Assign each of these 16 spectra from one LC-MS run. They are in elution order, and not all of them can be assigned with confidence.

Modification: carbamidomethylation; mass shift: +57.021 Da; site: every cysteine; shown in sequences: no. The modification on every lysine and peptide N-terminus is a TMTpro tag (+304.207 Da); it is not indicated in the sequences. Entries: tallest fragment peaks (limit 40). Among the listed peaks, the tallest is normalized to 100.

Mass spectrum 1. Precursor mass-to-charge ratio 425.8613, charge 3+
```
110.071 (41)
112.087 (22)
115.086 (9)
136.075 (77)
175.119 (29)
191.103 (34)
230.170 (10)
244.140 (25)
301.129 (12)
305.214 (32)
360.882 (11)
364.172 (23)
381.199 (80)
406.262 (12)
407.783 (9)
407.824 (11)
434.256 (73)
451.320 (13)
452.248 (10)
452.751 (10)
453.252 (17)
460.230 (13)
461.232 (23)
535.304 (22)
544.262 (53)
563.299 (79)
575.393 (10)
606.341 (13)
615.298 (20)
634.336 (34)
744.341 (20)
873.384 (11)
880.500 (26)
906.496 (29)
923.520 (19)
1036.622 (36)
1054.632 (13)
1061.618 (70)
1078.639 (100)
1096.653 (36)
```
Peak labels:
175.119 → y1 +R
434.256 → b1 +E
563.299 → b2 +E
634.336 → b3 +A
244.140 → y2-H3PO4
381.199 → y3-H3PO4
191.103 → y3-H3PO4++
544.262 → y4-H3PO4
615.298 → y5-H3PO4
744.341 → y6-H3PO4
406.262 → a1
535.304 → a2
606.341 → a3
301.129 → int YH
110.071 → immonium H
112.087 → immonium R-NH3
136.075 → immonium Y
305.214 → whole tag
First choice: EEAYHS[+79.9663]R
Conf.: 99%
Share of listed intensity explained: 57%
Stretches of unproven order: Y4-S6

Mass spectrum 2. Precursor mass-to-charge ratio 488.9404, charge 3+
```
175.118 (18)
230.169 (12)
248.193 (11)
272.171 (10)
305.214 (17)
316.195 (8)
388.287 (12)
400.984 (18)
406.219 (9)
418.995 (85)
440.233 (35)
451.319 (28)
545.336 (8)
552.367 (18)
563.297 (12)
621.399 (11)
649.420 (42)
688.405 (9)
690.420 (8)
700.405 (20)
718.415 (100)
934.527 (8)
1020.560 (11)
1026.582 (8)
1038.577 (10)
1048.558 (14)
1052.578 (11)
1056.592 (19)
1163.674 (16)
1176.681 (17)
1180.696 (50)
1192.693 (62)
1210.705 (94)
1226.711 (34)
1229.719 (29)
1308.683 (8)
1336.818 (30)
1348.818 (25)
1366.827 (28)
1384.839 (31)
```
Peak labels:
451.319 → y1 +K
552.367 → y2 +T
649.420 → y3 +P
545.336 → b2-NH3
316.195 → b3-H3PO4++
718.415 → b4-H3PO4
305.214 → whole tag
First choice: RTS[+79.9663]SPTK
Conf.: 60%
Also possible: RTSS[+79.9663]PTK (30%)

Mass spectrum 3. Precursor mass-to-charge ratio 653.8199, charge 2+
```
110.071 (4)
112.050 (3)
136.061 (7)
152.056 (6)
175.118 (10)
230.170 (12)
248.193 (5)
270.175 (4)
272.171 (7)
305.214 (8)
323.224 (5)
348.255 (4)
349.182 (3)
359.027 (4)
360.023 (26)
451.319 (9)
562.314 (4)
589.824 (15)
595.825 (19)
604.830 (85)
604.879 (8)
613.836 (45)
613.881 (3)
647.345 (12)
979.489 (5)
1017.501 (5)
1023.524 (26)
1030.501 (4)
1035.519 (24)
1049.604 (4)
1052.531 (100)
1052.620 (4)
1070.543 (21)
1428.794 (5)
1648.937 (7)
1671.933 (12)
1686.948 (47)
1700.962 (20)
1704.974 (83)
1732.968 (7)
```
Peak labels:
175.118 → y1 +R
349.182 → y3 +SS
647.345 → y6 +GLQ
562.314 → b3-H3PO4
604.830 → precursor-H3PO4++
305.214 → whole tag
First choice: TSS[+79.9663]GLQSSR
Conf.: 35%
Also possible: T[+79.9663]SSGLQSSR (30%); TS[+79.9663]SGLQSSR (20%)

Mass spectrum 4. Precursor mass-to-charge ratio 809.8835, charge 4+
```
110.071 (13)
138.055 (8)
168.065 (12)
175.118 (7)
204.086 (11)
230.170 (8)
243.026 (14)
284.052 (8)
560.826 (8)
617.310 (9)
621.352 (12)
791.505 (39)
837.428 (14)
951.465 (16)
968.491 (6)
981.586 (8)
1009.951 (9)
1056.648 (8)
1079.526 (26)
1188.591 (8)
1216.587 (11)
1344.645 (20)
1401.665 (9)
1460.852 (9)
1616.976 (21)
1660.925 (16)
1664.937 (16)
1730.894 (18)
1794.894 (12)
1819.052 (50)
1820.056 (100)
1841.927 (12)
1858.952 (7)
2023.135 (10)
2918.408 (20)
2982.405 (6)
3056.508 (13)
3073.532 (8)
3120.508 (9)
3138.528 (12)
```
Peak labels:
175.118 → y1 +R
791.505 → y4 +PSK
621.352 → b3 +STQ
837.428 → b5 +SE
951.465 → b6 +N
1079.526 → b7 +Q
1216.587 → b8 +H
1344.645 → b9 +Q
1401.665 → b10 +G
1009.951 → b16++
560.826 → y7-H3PO4++
1794.894 → y14-H3PO4
1188.591 → a8
110.071 → immonium H
First choice: STQSENQHQGAQDTSDLM[+15.9949]S[+79.9663]PSKR
Conf.: 90%
Share of listed intensity explained: 33%
Stretches of unproven order: S1-Q3, S4-E5, A11-D16, L17-S19, P20-K22

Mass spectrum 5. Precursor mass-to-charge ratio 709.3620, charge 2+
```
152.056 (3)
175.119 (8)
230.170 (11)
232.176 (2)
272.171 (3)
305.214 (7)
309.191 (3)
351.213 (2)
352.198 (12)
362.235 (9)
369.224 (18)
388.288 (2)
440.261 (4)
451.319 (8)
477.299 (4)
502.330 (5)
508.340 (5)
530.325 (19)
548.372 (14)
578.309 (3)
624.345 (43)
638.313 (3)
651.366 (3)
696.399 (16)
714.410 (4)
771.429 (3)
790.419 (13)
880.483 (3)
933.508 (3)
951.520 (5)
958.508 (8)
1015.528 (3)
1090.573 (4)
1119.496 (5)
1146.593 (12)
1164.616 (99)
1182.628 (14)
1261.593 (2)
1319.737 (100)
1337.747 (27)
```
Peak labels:
175.119 → y1 +R
272.171 → y2 +P
369.224 → y3 +P
440.261 → y4 +A
624.345 → y6 +PS
362.235 → b1 +G
530.325 → b3 +PA
351.213 → y3-H2O
352.198 → y3-NH3
790.419 → y8-H3PO4
958.508 → y10-H3PO4
696.399 → b5-H3PO4
880.483 → b7-H3PO4
951.520 → b8-H3PO4
502.330 → a3
305.214 → whole tag
First choice: GPAPS[+79.9663]PSAPPR
Conf.: 95%
Share of listed intensity explained: 34%
Stretches of unproven order: P2-A3, P4-S5, P6-S7

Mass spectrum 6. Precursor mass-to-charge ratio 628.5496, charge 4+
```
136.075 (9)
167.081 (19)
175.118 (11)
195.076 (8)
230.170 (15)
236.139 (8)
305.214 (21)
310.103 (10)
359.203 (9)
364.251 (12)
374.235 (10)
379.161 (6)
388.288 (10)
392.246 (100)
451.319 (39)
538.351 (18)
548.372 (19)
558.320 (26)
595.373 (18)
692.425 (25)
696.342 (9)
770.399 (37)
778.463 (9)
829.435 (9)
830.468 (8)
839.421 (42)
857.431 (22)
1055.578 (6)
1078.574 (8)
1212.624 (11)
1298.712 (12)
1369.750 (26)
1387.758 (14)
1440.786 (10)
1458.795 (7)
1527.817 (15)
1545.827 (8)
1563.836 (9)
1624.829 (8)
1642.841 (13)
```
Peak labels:
451.319 → y1 +K
538.351 → y2 +S
595.373 → y3 +G
692.425 → y4 +P
392.246 → b1 +S
1387.758 → y11-H3PO4
1458.795 → y12-H3PO4
1545.827 → y13-H3PO4
558.320 → b3-H3PO4
770.399 → b5-H3PO4
857.431 → b6-H3PO4
364.251 → a1
305.214 → whole tag
First choice: SPS[+79.9663]PDSAASRPQSS[+79.9663]PGSK
Conf.: 60%
Also possible: SPS[+79.9663]PDSAAS[+79.9663]RPQSSPGSK (20%); SPS[+79.9663]PDSAASRPQS[+79.9663]SPGSK (15%)

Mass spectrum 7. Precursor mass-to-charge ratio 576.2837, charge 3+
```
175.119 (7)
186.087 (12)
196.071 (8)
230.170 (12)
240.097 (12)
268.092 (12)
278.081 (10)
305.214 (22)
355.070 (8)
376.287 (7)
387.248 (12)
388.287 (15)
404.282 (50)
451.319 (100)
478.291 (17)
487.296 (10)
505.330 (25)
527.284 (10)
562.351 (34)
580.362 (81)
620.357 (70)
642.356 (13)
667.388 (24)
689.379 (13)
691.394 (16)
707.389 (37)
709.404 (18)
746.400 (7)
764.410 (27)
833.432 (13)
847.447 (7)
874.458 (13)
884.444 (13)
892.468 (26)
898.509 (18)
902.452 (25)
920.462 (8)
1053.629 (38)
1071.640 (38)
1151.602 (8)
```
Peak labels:
451.319 → y1 +K
580.362 → y2 +E
709.404 → y3 +E
404.282 → b1 +V
505.330 → b2 +T
620.357 → b3 +D
707.389 → b4 +S
764.410 → b5 +G
562.351 → y2-H2O
691.394 → y3-H2O
689.379 → b4-H2O
746.400 → b5-H2O
833.432 → b6-H2O
920.462 → b7-H3PO4
376.287 → a1
305.214 → whole tag
First choice: VTDSGSS[+79.9663]EEK
Conf.: 60%
Also possible: VTDSGS[+79.9663]SEEK (40%)

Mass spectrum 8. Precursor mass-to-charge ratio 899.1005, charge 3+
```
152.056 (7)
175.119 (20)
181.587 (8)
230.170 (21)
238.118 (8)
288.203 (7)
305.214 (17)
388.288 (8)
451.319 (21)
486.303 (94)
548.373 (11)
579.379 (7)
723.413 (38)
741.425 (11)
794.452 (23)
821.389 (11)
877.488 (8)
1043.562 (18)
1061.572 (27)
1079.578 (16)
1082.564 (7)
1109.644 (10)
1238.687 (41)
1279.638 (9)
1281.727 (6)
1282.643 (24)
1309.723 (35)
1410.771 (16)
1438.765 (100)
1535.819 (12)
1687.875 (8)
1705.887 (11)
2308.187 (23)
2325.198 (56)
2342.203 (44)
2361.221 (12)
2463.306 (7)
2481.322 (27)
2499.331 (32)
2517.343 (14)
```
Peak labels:
175.119 → y1 +R
288.203 → y2 +L
486.303 → y4 +PT
821.389 → y7 +PGT[+79.9663]
1109.644 → b4
1238.687 → b5 +E
1309.723 → b6 +A
1438.765 → b7 +E
1535.819 → b8 +P
723.413 → y7-H3PO4
794.452 → y8-H3PO4
1705.887 → b10-H3PO4
1281.727 → a6
1410.771 → a7
305.214 → whole tag
First choice: KENEEAEPS[+79.9663]TAPGT[+79.9663]PTLR
Conf.: 65%
Also possible: KENEEAEPST[+79.9663]APGT[+79.9663]PTLR (35%)

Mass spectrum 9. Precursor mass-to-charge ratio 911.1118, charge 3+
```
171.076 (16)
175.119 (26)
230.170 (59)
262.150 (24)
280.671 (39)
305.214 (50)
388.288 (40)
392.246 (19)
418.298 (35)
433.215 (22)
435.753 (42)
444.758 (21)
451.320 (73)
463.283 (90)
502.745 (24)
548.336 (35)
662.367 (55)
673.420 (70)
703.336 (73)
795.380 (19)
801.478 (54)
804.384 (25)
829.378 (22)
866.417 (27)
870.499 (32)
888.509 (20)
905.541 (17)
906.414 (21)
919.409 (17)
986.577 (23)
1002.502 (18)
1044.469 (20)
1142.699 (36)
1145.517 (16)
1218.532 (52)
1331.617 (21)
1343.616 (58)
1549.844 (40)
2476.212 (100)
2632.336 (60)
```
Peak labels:
175.119 → y1 +R
262.150 → y2 +S
703.336 → y7
392.246 → b1 +S
463.283 → b2 +A
673.420 → b4 +PL
801.478 → b5 +Q
888.509 → b6 +S
829.378 → y9-H3PO4
1044.469 → y11-H3PO4
1145.517 → y12-H3PO4
1343.616 → y14-H3PO4
870.499 → b6-H2O
305.214 → whole tag
First choice: SAPLQSLTTSPTTSQGS[+79.9663]PGTGESR
Conf.: 98%
Share of listed intensity explained: 38%
Stretches of unproven order: P3-L4, L7-S17, P18-E22

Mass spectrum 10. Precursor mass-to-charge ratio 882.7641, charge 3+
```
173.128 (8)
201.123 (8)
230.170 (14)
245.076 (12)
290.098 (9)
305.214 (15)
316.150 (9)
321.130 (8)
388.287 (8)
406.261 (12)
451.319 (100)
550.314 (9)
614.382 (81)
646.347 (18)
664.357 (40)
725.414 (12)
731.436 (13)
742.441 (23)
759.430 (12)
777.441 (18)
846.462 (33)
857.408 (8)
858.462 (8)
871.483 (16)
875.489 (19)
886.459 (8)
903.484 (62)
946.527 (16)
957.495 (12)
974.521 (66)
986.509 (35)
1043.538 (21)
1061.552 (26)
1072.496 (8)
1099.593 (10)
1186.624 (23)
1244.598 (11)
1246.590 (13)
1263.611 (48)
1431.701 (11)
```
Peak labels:
451.319 → y1 +K
614.382 → y2 +Y
742.441 → y3 +Q
871.483 → y4 +E
986.509 → y5 +D
1099.593 → y6 +L
1186.624 → y7 +S
406.261 → b1 +T
550.314 → b3 +GS
664.357 → b4 +N
777.441 → b5 +I
1072.496 → b8 +S[+79.9663]GA
725.414 → y3-NH3
646.347 → b4-H2O
759.430 → b5-H2O
846.462 → b6-H3PO4
903.484 → b7-H3PO4
974.521 → b8-H3PO4
1061.552 → b9-H3PO4
1263.611 → b11-H3PO4
173.128 → int SL-CO
201.123 → int SL
245.076 → int DE
290.098 → int SSD
316.150 → int SLD
305.214 → whole tag
First choice: TGSNIS[+79.9663]GASSDVSLDEQYK
Conf.: 99%
Share of listed intensity explained: 80%
Stretches of unproven order: G2-S3, S6-A8, S9-V12

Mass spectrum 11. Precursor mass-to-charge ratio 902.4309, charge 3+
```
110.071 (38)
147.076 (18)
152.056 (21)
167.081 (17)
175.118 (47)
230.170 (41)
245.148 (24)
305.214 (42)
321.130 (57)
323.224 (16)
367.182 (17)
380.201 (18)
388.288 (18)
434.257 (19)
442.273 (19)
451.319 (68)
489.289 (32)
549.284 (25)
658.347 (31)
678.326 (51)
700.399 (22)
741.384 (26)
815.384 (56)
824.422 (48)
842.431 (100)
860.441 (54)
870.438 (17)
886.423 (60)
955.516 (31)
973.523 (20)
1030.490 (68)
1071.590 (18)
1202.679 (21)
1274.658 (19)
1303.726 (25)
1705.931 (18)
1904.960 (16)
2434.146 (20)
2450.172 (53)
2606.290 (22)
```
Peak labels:
175.118 → y1 +R
489.289 → y4 +TGR
245.148 → y4++
367.182 → y6++ +ED
442.273 → b1 +H
658.347 → b3 +SE
380.201 → b4++ +T
860.441 → b5 +T
973.523 → b6 +L
1030.490 → y9-H3PO4
741.384 → b4-H2O
842.431 → b5-H2O
955.516 → b6-H2O
110.071 → immonium H
305.214 → whole tag
First choice: HSETTLVNIYDLS[+79.9663]DEDTGRR
Conf.: 85%
Also possible: none of these (15%)
Share of listed intensity explained: 43%
Stretches of unproven order: S2-E3, V7-D14, E15-D16, T17-R19

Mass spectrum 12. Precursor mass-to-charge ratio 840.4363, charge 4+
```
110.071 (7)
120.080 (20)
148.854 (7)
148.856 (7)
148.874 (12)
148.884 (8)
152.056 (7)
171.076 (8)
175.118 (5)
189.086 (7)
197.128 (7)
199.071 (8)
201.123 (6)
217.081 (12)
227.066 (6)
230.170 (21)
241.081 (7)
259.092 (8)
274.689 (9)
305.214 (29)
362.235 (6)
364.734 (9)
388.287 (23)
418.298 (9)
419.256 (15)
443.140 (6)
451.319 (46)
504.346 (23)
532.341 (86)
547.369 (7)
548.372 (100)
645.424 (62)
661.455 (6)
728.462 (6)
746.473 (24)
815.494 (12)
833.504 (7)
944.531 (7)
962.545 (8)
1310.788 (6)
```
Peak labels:
451.319 → y1 +K
548.372 → y2 +P
274.689 → y2++
661.455 → y3 +L
362.235 → b1 +G
419.256 → b2 +G
532.341 → b3 +L
645.424 → b4 +L
746.473 → b5 +T
833.504 → b6 +S
962.545 → b7 +E
728.462 → b5-H2O
815.494 → b6-H2O
944.531 → b7-H2O
504.346 → a3
171.076 → int TS-H2O
189.086 → int TS
199.071 → int SE-H2O
201.123 → int SL
217.081 → int SE
241.081 → int EE-H2O
259.092 → int EE
120.080 → immonium F
305.214 → whole tag
First choice: GGLLTSEEDSGFSTS[+79.9663]PKDNSLPK
Conf.: 40%
Also possible: GGLLTSEEDSGFSTSPKDNS[+79.9663]LPK (15%); GGLLTSEEDS[+79.9663]GFSTSPKDNSLPK (15%); GGLLTSEEDSGFS[+79.9663]TSPKDNSLPK (10%); none of these (20%)

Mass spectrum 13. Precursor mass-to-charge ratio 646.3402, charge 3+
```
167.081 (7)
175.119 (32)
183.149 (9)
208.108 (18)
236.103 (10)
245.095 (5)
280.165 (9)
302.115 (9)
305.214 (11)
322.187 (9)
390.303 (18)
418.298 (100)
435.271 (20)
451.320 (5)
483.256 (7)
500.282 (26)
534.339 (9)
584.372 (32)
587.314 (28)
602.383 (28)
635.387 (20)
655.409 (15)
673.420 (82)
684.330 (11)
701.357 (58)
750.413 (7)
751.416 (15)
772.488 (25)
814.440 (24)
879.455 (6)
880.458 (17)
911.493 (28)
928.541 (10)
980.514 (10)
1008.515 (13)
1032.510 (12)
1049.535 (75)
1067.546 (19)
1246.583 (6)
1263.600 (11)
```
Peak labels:
175.119 → y1 +R
500.282 → y4 +PLD
587.314 → y5 +S
701.357 → y6 +N
814.440 → y7 +L
911.493 → y8 +P
418.298 → b1 +I
602.383 → b3 +PS
673.420 → b4 +A
772.488 → b5 +V
483.256 → y4-NH3
684.330 → y6-NH3
980.514 → y9-H3PO4
1067.546 → y10-H3PO4
1246.583 → y11-H2O
584.372 → b3-H2O
655.409 → b4-H2O
928.541 → b7-H3PO4
1008.515 → b7-H2O
390.303 → a1
305.214 → whole tag
First choice: IPSAVSS[+79.9663]PLNSPLDR
Conf.: 85%
Also possible: IPSAVS[+79.9663]SPLNSPLDR (10%)
Share of listed intensity explained: 68%
Stretches of unproven order: P2-S3, S6-S7, P12-D14

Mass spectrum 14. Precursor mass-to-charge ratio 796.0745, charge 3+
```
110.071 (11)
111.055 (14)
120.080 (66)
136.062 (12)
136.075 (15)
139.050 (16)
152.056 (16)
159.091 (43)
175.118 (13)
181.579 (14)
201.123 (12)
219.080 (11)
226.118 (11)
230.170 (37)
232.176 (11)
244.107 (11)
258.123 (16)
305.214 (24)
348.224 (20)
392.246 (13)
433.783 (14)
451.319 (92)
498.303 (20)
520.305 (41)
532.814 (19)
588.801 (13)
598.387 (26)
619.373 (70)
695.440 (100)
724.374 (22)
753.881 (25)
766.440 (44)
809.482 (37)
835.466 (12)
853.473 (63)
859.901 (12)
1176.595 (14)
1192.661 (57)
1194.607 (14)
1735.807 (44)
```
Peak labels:
451.319 → y1 +K
598.387 → y2 +F
695.440 → y3 +P
348.224 → y3++
809.482 → y4 +N
392.246 → b1 +S
520.305 → b3 +GA
619.373 → b4 +V
766.440 → b5 +F
853.473 → b6 +S
835.466 → b6-H2O
1194.607 → b10-H3PO4
244.107 → int GW
120.080 → immonium F
159.091 → immonium W
305.214 → whole tag
First choice: SGAVFSSS[+79.9663]QGWVNPFK
Conf.: 70%
Also possible: SGAVFSS[+79.9663]SQGWVNPFK (25%)

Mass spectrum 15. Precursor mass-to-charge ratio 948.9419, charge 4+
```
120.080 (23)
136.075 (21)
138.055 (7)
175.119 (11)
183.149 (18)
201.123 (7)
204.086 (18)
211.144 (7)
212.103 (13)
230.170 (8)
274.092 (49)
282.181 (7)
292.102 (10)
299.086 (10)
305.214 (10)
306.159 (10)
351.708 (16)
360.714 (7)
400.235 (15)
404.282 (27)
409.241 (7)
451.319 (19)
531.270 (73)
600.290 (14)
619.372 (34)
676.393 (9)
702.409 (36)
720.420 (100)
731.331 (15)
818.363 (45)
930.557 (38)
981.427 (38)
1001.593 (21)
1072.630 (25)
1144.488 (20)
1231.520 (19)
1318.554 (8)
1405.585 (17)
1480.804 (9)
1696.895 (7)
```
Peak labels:
175.119 → y1 +R
306.159 → y2 +M
531.270 → y5 +PGA
404.282 → b1 +V
619.372 → b3 +SQ
720.420 → b4 +T
930.557 → b6 +PI
1001.593 → b7 +A
1072.630 → b8 +A
600.290 → y6-H3PO4
731.331 → y7-H3PO4
818.363 → y8-H3PO4
981.427 → y9-H3PO4
1144.488 → y10-H3PO4
1231.520 → y11-H3PO4
1318.554 → y12-H3PO4
1405.585 → y13-H3PO4
702.409 → b4-H2O
1480.804 → b13-H2O
183.149 → int PI-CO
201.123 → int SL
211.144 → int PI
212.103 → int PN
282.181 → int PIA
120.080 → immonium F
136.075 → immonium Y
305.214 → whole tag
First choice: VSQTPIAAGTGPNFSLSDLESSSYYSMS[+79.9663]PGAMR
Conf.: 99%
Share of listed intensity explained: 78%
Stretches of unproven order: S2-Q3, P5-I6, G9-S28, P29-A31

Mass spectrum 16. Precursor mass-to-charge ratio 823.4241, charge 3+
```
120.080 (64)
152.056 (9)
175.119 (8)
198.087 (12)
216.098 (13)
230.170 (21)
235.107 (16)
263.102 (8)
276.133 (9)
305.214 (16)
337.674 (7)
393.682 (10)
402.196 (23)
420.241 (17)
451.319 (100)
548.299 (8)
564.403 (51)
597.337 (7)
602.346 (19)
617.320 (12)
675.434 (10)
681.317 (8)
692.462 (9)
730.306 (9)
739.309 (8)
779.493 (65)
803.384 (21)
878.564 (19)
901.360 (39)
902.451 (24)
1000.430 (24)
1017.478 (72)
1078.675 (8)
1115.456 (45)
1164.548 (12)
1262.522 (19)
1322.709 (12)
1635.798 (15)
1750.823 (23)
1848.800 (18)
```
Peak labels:
451.319 → y1 +K
564.403 → y2 +L
692.462 → y3 +Q
779.493 → y4 +S
878.564 → y5 +V
1078.675 → y7 +SL
420.241 → b1 +D
548.299 → b2 +Q
901.360 → b5 +S[+79.9663]GE
1000.430 → b6 +V
1115.456 → b7 +D
1262.522 → b8 +F
675.434 → y3-NH3
617.320 → b3-H3PO4
803.384 → b5-H3PO4
902.451 → b6-H3PO4
1017.478 → b7-H3PO4
1164.548 → b8-H3PO4
198.087 → int QS-H2O
216.098 → int QS
235.107 → int DF-CO
263.102 → int DF
276.133 → int FQ
120.080 → immonium F
305.214 → whole tag
First choice: DQS[+79.9663]GEVDFQSLVSQLK
Conf.: 99%
Share of listed intensity explained: 78%
Stretches of unproven order: S3-E5, S10-L11

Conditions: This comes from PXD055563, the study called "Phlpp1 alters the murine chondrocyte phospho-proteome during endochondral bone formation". The sample derives from Mus musculus. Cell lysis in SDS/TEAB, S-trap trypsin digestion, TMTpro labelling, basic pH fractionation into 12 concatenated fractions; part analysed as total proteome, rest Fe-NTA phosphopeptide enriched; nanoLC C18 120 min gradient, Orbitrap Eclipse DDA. Recorded for this sample: material: chondrocytes; extract: phosphopeptide enriched (Fe-NTA); fraction: 12. For digestion, trypsin was used.